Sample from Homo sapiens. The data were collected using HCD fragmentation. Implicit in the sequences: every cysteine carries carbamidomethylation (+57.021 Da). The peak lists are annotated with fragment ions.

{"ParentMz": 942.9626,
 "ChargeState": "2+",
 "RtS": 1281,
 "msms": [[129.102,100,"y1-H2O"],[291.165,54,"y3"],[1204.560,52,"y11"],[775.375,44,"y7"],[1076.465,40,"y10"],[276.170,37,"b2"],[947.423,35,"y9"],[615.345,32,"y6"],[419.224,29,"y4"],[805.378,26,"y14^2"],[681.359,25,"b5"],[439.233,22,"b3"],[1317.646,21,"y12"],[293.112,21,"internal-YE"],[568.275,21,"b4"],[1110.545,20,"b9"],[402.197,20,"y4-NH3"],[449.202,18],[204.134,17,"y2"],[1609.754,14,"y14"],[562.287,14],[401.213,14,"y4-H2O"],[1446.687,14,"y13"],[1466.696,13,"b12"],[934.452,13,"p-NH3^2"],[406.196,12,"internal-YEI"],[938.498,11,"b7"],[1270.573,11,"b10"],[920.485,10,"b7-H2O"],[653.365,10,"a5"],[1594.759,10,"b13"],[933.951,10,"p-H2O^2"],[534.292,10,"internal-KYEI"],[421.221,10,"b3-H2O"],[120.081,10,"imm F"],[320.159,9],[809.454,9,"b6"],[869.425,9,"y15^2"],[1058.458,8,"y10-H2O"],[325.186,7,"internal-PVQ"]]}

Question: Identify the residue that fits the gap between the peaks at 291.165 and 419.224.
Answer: Gap of 128.059 observed, consistent with residue mass 128.059 for glutamine (Q).

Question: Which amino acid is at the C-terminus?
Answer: Lysine, written K.

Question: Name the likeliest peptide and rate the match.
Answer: FKYEIKEGDCPVQSGK
Probability correct: 0.99